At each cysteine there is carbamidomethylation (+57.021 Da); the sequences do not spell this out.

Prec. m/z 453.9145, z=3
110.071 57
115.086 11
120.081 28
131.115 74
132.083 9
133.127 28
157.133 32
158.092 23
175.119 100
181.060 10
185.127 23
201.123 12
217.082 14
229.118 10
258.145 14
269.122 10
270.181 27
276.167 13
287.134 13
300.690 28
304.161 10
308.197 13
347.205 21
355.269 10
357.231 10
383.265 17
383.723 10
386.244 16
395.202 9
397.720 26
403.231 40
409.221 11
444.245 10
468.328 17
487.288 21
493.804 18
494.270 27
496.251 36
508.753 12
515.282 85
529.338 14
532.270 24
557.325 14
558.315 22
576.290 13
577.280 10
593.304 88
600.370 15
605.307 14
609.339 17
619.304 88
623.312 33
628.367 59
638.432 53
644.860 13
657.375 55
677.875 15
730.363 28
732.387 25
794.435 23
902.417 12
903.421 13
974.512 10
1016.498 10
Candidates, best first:
  (me2+4)-QAILGDHPSSFR | more likely than not, 75%
  PLGIELSGPSSFR | less likely, 15%
Observed mass: 1358.722 Da
Ion assignments for the first candidate: 110.071 = imm H, 120.081 = imm F, 133.127 = a1, 158.092 = y1-17, 175.119 = y1, 409.221 = y3, 496.251 = y4, 593.304 = y5, 730.363 = y6, 902.417 = y8, 903.421 = y8 iso1

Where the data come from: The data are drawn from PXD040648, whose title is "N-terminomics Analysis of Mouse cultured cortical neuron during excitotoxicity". Sample species: Mus musculus. Conditions of this sample: strain: C57BL/6; material: primary cortical neurons (embryonic, 7 days in vitro); medium: neurobasal medium with B27; extract: N-terminal peptide enrichment (TAILS); fraction: fraction 2. Digestion of the proteins employed trypsin. Acquired on LTQ Orbitrap with HCD.